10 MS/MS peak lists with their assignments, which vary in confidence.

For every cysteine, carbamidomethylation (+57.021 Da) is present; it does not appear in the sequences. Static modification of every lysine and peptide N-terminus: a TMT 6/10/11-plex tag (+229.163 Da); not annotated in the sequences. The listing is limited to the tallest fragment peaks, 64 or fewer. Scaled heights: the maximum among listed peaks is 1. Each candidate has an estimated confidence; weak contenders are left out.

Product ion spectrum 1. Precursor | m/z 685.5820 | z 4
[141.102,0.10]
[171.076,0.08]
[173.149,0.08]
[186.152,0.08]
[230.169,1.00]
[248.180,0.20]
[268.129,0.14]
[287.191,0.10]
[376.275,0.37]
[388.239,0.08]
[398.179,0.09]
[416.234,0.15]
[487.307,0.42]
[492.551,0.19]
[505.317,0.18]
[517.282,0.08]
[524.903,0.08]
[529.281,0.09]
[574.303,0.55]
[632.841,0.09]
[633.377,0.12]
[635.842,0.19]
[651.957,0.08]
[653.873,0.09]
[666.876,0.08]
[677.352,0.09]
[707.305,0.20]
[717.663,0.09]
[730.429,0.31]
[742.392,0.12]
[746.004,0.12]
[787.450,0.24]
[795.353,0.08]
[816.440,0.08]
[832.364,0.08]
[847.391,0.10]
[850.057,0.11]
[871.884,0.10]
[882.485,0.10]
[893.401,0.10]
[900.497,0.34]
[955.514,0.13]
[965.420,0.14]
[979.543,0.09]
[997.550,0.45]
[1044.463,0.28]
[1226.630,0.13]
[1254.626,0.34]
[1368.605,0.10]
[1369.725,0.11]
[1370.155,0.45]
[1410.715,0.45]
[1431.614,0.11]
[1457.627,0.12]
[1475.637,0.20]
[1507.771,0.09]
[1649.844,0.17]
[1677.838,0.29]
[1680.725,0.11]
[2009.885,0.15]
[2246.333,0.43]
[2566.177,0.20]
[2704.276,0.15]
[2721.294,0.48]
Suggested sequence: unidentified
Precursor neutral mass: 2738.299 Da

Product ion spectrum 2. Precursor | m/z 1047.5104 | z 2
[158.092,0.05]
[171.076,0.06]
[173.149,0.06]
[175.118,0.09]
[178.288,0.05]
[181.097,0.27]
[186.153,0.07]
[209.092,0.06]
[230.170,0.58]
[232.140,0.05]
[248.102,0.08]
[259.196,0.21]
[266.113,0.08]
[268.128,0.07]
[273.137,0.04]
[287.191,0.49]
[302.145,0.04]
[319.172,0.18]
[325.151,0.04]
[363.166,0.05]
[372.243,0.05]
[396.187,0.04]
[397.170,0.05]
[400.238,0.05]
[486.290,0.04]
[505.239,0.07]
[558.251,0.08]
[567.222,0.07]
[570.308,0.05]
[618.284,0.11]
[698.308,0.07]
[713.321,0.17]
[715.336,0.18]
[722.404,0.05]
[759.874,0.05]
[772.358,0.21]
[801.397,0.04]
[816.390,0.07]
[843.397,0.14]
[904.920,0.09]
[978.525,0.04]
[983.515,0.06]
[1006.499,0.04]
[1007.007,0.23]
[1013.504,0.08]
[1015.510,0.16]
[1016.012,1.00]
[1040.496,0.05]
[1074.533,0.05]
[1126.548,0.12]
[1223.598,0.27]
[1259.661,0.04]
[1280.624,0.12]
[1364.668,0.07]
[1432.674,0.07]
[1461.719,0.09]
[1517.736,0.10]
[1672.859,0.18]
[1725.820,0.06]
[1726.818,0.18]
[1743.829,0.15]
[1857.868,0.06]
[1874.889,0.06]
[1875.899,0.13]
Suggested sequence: GP(ox)P(ox)GPM(ox)GPP(ox)GLAGPP(ox)GESGR
Chance of being right: 0.60
Runners-up: GP(ox)P(ox)GP(ox)MGPP(ox)GLAGPP(ox)GESGR, probability 0.15
Precursor neutral mass: 2093.006 Da
Annotation for the first candidate:
m/z 158.092: y1-NH3
m/z 175.118: y1
m/z 230.170: tag ion
m/z 232.140: y2
m/z 259.196: a1
m/z 268.128: internal P(ox)GP
m/z 287.191: b1
m/z 302.145: y3-NH3
m/z 319.172: y3
m/z 325.151: internal GPP(ox)G
m/z 372.243: a2
m/z 397.170: internal PP(ox)GE
m/z 400.238: b2
m/z 505.239: y5
m/z 570.308: b4
m/z 618.284: y6
m/z 698.308: y7-NH3
m/z 715.336: y7
m/z 772.358: y8
m/z 843.397: y9
m/z 1013.504: y11
m/z 1015.510: parent-CH4SO(2+)
m/z 1126.548: y12
m/z 1223.598: y13
m/z 1280.624: y14
m/z 1517.736: y17-CH4SO
m/z 1743.829: y19-CH4SO

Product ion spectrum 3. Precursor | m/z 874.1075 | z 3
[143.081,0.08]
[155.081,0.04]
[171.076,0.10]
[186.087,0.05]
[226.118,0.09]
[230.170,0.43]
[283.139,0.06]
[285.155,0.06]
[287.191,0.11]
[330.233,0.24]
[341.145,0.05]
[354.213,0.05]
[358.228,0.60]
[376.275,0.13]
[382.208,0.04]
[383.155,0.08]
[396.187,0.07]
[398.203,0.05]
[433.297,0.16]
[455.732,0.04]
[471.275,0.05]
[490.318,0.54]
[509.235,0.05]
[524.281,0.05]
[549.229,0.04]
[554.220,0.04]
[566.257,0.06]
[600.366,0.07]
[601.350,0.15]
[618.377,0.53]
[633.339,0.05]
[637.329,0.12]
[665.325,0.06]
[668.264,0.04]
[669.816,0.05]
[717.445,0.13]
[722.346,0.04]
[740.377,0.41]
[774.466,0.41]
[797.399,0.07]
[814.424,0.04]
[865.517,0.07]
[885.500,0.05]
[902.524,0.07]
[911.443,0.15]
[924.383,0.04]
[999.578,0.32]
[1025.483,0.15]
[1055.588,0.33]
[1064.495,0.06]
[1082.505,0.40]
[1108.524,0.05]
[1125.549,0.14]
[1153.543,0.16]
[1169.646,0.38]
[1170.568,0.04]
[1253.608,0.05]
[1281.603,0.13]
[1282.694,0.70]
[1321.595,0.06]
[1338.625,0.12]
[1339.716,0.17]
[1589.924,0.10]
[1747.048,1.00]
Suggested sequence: GAP(ox)GPDGNNGAQGP(ox)P(ox)GPQGVQGGK
Chance of being right: 0.75
Runners-up: n/a
Precursor neutral mass: 2619.301 Da
Annotation:
m/z 143.081: internal P(ox)G-CO
m/z 155.081: internal GP
m/z 171.076: internal P(ox)G
m/z 186.087: internal QG
m/z 226.118: internal PQ
m/z 230.170: tag ion
m/z 283.139: internal GPQ
m/z 285.155: internal QGV
m/z 287.191: b1
m/z 330.233: a2
m/z 341.145: internal GP(ox)P(ox)G
m/z 358.228: b2
m/z 376.275: y1
m/z 382.208: internal PQGV
m/z 383.155: internal P(ox)GPD
m/z 396.187: internal P(ox)GPQ
m/z 433.297: y2
m/z 471.275: b3
m/z 490.318: y3
m/z 509.235: internal P(ox)P(ox)GPQ
m/z 554.220: internal P(ox)GPDGN
m/z 566.257: internal P(ox)P(ox)GPQG
m/z 600.366: y4-H2O
m/z 601.350: y4-NH3
m/z 618.377: y4
m/z 633.339: y11-NH3(2+)
m/z 717.445: y5
m/z 740.377: b6
m/z 774.466: y6
m/z 797.399: b7
m/z 885.500: y7-NH3
m/z 902.524: y7
m/z 911.443: b8
m/z 999.578: y8
m/z 1025.483: b9
m/z 1064.495: b10-H2O
m/z 1082.505: b10
m/z 1125.549: a11
m/z 1153.543: b11
m/z 1169.646: y10
m/z 1253.608: a12
m/z 1281.603: b12
m/z 1282.694: y11
m/z 1321.595: b13-NH3
m/z 1338.625: b13
m/z 1339.716: y12

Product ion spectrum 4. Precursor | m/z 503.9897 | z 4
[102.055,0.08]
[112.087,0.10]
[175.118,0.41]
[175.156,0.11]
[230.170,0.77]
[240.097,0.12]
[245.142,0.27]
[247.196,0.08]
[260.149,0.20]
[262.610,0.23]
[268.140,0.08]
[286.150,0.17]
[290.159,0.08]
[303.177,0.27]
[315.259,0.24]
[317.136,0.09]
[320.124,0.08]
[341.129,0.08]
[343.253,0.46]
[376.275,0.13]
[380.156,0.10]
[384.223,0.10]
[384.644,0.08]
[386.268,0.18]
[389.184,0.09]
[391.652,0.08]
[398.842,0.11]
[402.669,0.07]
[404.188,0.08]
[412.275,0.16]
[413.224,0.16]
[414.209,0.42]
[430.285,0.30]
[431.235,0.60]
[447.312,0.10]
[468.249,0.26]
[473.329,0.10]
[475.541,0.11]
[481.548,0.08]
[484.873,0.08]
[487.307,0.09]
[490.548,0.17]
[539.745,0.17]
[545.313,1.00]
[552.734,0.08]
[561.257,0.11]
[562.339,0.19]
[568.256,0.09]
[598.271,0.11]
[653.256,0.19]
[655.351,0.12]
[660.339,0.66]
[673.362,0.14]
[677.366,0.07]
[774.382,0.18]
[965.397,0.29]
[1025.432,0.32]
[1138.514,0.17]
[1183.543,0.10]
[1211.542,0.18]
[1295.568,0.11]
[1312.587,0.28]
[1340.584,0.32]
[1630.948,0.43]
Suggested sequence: LSDDNTIGQEEIQQR plus a calcium ion in place of two protons (+37.947 Da), site not determined
Chance of being right: 0.90
Runners-up: n/a
Precursor neutral mass: 2011.930 Da
Annotation:
m/z 102.055: immonium E
m/z 112.087: immonium R-NH3
m/z 175.118: y1
m/z 230.170: tag ion
m/z 286.150: y2-NH3
m/z 303.177: y2
m/z 315.259: a1
m/z 343.253: b1
m/z 412.275: b2-H2O
m/z 413.224: y3-H2O
m/z 414.209: y3-NH3
m/z 430.285: b2
m/z 431.235: y3
m/z 545.313: b3
m/z 655.351: y5-H2O
m/z 660.339: b4
m/z 673.362: y5
m/z 774.382: b5
m/z 1025.432: y8
m/z 1138.514: y9
m/z 1312.587: a10
m/z 1340.584: b10

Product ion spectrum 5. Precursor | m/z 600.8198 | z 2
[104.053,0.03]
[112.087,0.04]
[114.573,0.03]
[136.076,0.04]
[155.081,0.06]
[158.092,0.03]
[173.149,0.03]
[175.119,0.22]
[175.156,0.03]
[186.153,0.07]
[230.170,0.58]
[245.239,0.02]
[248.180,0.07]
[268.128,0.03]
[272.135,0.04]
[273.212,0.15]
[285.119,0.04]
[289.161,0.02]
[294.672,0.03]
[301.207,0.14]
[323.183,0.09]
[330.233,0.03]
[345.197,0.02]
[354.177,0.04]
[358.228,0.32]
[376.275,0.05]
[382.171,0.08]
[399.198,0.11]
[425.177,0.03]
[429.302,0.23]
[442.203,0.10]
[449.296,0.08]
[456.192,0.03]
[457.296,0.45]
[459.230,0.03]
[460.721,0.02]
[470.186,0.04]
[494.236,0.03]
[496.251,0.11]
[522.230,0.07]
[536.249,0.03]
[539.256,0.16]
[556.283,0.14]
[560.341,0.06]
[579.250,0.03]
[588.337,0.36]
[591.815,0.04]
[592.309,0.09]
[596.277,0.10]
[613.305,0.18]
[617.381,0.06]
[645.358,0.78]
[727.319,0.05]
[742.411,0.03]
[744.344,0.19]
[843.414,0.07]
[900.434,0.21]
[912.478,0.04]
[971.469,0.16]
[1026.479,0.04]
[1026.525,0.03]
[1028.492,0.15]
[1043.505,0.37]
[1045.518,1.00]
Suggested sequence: AGVMGPP(ox)GNR
Chance of being right: 0.75
Runners-up: n/a
Precursor neutral mass: 1199.625 Da
Annotation:
m/z 104.053: immonium M
m/z 112.087: immonium R-NH3
m/z 155.081: internal GP
m/z 158.092: y1-NH3
m/z 175.119: y1
m/z 230.170: tag ion
m/z 268.128: internal GPP(ox)
m/z 272.135: y2-NH3
m/z 273.212: a1
m/z 285.119: internal P(ox)GN
m/z 289.161: y2
m/z 301.207: b1
m/z 330.233: a2
m/z 358.228: b2
m/z 382.171: internal PP(ox)GN
m/z 429.302: a3
m/z 442.203: y4-NH3
m/z 457.296: b3
m/z 459.230: y4
m/z 539.256: y5-NH3
m/z 556.283: y5
m/z 560.341: a4
m/z 588.337: b4
m/z 591.815: parent-H2O(2+)
m/z 592.309: parent-NH3(2+)
m/z 596.277: y6-NH3
m/z 613.305: y6
m/z 645.358: b5
m/z 727.319: y7-NH3
m/z 742.411: b6
m/z 744.344: y7
m/z 843.414: y8
m/z 900.434: y9
m/z 912.478: b8
m/z 1026.525: b9

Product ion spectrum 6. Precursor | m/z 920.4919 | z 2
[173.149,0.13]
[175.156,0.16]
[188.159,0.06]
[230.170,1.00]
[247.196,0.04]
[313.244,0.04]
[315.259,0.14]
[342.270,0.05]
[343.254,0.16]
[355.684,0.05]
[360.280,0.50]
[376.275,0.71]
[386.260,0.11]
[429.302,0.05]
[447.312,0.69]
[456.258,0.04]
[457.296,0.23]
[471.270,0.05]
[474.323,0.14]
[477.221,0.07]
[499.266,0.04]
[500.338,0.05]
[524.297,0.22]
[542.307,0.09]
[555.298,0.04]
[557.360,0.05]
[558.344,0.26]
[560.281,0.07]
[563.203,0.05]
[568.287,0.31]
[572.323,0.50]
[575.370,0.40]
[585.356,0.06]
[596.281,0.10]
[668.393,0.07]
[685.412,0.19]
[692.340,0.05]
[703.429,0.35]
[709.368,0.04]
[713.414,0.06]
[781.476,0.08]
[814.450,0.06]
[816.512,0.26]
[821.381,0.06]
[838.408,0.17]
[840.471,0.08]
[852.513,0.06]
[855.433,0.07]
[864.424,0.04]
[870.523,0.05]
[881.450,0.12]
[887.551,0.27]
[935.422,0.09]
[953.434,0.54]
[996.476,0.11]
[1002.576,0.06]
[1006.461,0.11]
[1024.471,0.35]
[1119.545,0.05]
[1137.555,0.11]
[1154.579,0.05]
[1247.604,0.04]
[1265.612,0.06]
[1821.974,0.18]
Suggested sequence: LNDLEDALQQAK plus an aluminium ion in place of three protons (+23.958 Da), site not determined
Chance of being right: 0.90
Runners-up: n/a
Precursor neutral mass: 1838.969 Da
Annotation:
m/z 230.170: tag ion
m/z 315.259: a1
m/z 343.254: b1
m/z 376.275: y1
m/z 429.302: a2
m/z 447.312: y2
m/z 457.296: b2
m/z 555.298: b3-NH3
m/z 557.360: y3-H2O
m/z 558.344: y3-NH3
m/z 572.323: b3
m/z 575.370: y3
m/z 685.412: b4
m/z 703.429: y4
m/z 816.512: y5
m/z 821.381: b5-NH3
m/z 838.408: b5
m/z 870.523: y6-NH3
m/z 887.551: y6
m/z 935.422: b6-H2O
m/z 953.434: b6
m/z 996.476: a7
m/z 1002.576: y7
m/z 1006.461: b7-H2O
m/z 1024.471: b7
m/z 1119.545: b8-H2O
m/z 1137.555: b8
m/z 1247.604: b9-H2O
m/z 1265.612: b9

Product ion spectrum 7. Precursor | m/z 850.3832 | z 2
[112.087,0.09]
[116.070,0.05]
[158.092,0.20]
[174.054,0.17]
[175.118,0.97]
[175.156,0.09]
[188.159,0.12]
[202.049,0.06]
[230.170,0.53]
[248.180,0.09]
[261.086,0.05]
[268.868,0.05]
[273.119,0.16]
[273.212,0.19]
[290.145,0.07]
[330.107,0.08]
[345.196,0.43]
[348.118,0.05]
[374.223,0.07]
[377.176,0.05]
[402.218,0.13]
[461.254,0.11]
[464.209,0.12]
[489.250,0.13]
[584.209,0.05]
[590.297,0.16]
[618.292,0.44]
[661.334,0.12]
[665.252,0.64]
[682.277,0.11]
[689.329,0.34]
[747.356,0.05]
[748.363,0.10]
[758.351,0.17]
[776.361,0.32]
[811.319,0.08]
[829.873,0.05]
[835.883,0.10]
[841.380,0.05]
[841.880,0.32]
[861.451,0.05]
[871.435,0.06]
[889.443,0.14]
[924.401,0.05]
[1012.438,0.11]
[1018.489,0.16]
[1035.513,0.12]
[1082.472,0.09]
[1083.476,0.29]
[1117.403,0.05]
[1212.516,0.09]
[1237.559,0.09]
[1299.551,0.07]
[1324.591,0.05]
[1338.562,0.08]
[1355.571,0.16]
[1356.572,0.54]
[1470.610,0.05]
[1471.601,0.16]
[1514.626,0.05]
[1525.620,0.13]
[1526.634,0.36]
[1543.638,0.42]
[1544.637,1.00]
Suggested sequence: DGSEASLEW(diox)SSDR
Chance of being right: 0.90
Runners-up: n/a
Modifications: dioxidation on W9 | Monoisotopic mass: 1698.7536 Da | Precursor neutral mass: 1698.752 Da
Annotation:
m/z 112.087: immonium R-NH3
m/z 158.092: y1-NH3
m/z 175.118: y1
m/z 230.170: tag ion
m/z 273.119: y2-NH3
m/z 290.145: y2
m/z 330.107: internal EW(diox)-H2O
m/z 345.196: b1
m/z 348.118: internal EW(diox)
m/z 374.223: a2
m/z 377.176: y3
m/z 402.218: b2
m/z 461.254: a3
m/z 464.209: y4
m/z 489.250: b3
m/z 590.297: a4
m/z 618.292: b4
m/z 661.334: a5
m/z 665.252: y5-NH3
m/z 682.277: y5
m/z 689.329: b5
m/z 748.363: a6
m/z 758.351: b6-H2O
m/z 776.361: b6
m/z 811.319: y6
m/z 841.380: parent-H2O(2+)
m/z 861.451: a7
m/z 871.435: b7-H2O
m/z 889.443: b7
m/z 924.401: y7
m/z 1018.489: b8
m/z 1082.472: y9
m/z 1355.571: y12

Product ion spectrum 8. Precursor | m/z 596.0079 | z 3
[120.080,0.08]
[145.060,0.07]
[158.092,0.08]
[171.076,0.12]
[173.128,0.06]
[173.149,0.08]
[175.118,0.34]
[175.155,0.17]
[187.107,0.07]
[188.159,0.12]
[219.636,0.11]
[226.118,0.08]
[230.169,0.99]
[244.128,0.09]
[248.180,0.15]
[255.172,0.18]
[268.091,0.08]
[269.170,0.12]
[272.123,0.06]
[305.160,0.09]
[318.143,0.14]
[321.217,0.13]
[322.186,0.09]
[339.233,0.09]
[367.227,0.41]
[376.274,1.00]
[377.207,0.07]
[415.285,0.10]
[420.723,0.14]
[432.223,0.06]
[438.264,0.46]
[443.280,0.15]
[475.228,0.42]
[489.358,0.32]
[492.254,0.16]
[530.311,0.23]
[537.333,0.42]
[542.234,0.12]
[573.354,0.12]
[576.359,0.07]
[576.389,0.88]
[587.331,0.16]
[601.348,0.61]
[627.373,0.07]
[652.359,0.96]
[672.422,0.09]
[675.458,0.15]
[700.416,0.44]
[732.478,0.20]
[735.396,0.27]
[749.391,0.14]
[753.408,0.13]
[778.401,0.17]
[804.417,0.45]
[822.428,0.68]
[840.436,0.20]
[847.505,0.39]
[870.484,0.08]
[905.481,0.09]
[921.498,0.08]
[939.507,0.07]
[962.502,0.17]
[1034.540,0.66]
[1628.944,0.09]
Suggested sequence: HAVDTSVN(deam)GVSIK
Chance of being right: 0.90
Runners-up: n/a
Modifications: deamidation on N8 | Monoisotopic mass: 1785.0038 Da | Precursor neutral mass: 1785.002 Da
Annotation:
m/z 187.107: internal SV
m/z 219.636: b2(2+)
m/z 226.118: internal GVS-H2O
m/z 230.169: tag ion
m/z 244.128: internal GVS
m/z 269.170: b3(2+)
m/z 272.123: internal VN(deam)G
m/z 339.233: a1
m/z 367.227: b1
m/z 376.274: y1
m/z 377.207: b5(2+)
m/z 420.723: b6(2+)
m/z 438.264: b2
m/z 489.358: y2
m/z 537.333: b3
m/z 576.389: y3
m/z 652.359: b4
m/z 675.458: y4
m/z 732.478: y5
m/z 735.396: b5-H2O
m/z 753.408: b5
m/z 822.428: b6-H2O
m/z 840.436: b6
m/z 847.505: y6
m/z 921.498: b7-H2O
m/z 939.507: b7

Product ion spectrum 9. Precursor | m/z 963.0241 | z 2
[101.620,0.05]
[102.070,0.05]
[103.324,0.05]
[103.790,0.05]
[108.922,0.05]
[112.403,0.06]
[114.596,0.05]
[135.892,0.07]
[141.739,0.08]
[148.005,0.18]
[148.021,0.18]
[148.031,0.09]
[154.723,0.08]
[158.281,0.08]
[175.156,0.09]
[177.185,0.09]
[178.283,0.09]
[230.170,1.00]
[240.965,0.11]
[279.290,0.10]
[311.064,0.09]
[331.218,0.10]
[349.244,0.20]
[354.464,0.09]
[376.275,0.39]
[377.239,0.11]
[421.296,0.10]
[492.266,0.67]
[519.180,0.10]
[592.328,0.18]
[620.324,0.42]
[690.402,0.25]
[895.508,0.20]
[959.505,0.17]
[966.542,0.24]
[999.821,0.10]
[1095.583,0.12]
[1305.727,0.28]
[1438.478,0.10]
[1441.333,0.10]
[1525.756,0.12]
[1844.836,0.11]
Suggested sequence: FDQPLEASTW(diox)LK
Chance of being right: 0.85
Runners-up: n/a
Modifications: dioxidation on W10 | Monoisotopic mass: 1924.0348 Da | Precursor neutral mass: 1924.034 Da
Annotation:
m/z 230.170: tag ion
m/z 349.244: a1
m/z 376.275: y1
m/z 377.239: b1
m/z 492.266: b2
m/z 592.328: a3
m/z 620.324: b3
m/z 690.402: y3-NH3
m/z 895.508: y5
m/z 959.505: b6
m/z 966.542: y6
m/z 1095.583: y7
m/z 1305.727: y9

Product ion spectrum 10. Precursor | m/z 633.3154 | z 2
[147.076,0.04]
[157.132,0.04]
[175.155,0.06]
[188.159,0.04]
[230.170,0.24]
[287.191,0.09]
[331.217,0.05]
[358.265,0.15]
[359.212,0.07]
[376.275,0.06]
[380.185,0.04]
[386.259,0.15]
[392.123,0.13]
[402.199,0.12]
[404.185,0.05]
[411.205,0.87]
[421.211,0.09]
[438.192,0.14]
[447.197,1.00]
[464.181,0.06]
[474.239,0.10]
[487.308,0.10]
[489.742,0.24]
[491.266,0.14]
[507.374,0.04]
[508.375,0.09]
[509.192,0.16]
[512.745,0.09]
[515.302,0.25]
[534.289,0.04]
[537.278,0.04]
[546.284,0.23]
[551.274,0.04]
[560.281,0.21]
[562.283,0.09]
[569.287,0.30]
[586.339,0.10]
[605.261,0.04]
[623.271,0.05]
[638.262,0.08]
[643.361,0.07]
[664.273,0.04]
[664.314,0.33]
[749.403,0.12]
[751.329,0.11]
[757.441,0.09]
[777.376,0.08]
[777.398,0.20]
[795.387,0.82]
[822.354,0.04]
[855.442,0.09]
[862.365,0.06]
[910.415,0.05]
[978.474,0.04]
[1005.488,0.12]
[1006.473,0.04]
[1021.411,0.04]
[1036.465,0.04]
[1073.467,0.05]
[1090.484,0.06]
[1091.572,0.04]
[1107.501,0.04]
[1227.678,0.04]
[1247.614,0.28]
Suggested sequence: GVEAGPDLLQ plus a calcium ion in place of two protons (+37.947 Da), site not determined
Chance of being right: 0.90
Runners-up: n/a
Precursor neutral mass: 1264.616 Da
Annotation:
m/z 147.076: y1
m/z 230.170: tag ion
m/z 287.191: b1
m/z 358.265: a2
m/z 386.259: b2
m/z 487.308: a3
m/z 509.192: y4-NH3
m/z 515.302: b3
m/z 586.339: b4
m/z 605.261: y5-H2O
m/z 623.271: y5
m/z 643.361: b5
m/z 751.329: y7
m/z 862.365: y8-H2O
m/z 978.474: a8
m/z 1006.473: b8

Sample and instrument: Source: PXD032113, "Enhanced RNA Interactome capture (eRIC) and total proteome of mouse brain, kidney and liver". Organism of origin: Mus musculus. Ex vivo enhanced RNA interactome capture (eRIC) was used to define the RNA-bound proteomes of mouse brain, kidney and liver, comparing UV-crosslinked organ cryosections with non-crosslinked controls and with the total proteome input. Digest: trypsin. Spectra from Orbitrap Fusion Lumos.